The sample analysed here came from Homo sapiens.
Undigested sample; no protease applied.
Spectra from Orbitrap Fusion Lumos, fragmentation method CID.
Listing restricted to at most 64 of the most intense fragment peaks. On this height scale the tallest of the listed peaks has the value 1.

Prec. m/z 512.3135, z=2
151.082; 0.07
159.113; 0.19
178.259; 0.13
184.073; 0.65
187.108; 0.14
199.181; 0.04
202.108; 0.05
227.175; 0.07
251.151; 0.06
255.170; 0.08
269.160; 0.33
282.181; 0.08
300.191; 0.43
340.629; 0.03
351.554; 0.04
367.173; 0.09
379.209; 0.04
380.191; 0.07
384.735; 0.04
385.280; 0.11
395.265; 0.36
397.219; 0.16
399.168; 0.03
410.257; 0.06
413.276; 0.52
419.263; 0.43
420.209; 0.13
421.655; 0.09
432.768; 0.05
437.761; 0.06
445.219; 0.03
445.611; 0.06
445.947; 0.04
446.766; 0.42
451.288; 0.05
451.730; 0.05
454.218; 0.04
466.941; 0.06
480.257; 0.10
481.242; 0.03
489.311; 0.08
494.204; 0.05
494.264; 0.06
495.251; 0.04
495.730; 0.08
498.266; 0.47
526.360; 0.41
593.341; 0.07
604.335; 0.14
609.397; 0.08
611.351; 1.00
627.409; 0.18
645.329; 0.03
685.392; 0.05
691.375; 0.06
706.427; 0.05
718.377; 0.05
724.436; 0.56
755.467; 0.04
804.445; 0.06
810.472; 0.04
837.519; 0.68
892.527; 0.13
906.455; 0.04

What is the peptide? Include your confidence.
#1 SVLLITQHL | 99%

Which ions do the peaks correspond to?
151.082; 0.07 n/a
159.113; 0.19 a2
178.259; 0.13 n/a
184.073; 0.65 n/a
187.108; 0.14 b2
199.181; 0.04 LL-CO internal
202.108; 0.05 n/a
227.175; 0.07 LL internal
251.151; 0.06 y2-H2O
255.170; 0.08 n/a
269.160; 0.33 y2
282.181; 0.08 b3-H2O
300.191; 0.43 b3
340.629; 0.03 n/a
351.554; 0.04 n/a
367.173; 0.09 TQH internal
379.209; 0.04 y3-H2O
380.191; 0.07 y3-NH3
384.735; 0.04 n/a
385.280; 0.11 a4
395.265; 0.36 b4-H2O
397.219; 0.16 y3
399.168; 0.03 n/a
410.257; 0.06 y7-H2O++
413.276; 0.52 b4
419.263; 0.43 y7++
420.209; 0.13 n/a
421.655; 0.09 n/a
432.768; 0.05 n/a
437.761; 0.06 b8-H2O++
445.219; 0.03 n/a
445.611; 0.06 n/a
445.947; 0.04 n/a
446.766; 0.42 b8++
451.288; 0.05 n/a
451.730; 0.05 n/a
454.218; 0.04 n/a
466.941; 0.06 n/a
480.257; 0.10 y4-H2O
481.242; 0.03 y4-NH3
489.311; 0.08 n/a
494.204; 0.05 n/a
494.264; 0.06 n/a
495.251; 0.04 n/a
495.730; 0.08 n/a
498.266; 0.47 y4
526.360; 0.41 b5
593.341; 0.07 y5-H2O
604.335; 0.14 n/a
609.397; 0.08 b6-H2O
611.351; 1.00 y5
627.409; 0.18 b6
645.329; 0.03 n/a
685.392; 0.05 n/a
691.375; 0.06 n/a
706.427; 0.05 y6-H2O
718.377; 0.05 n/a
724.436; 0.56 y6
755.467; 0.04 b7
804.445; 0.06 n/a
810.472; 0.04 n/a
837.519; 0.68 y7
892.527; 0.13 b8
906.455; 0.04 n/a

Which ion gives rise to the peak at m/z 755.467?
For m/z 755.467, the assignment is b7: the first 7 residues (SVLLITQ), charge 1+.

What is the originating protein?
Antigen peptide transporter 1 (TAP1, Q03518), residues 695 to 703.

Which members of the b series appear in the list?
b2, b3, b4, b5, b6, b7 and b8.

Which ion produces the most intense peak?
m/z 611.351 is assigned as y5, that is, the last 5 residues (ITQHL), charge 1+.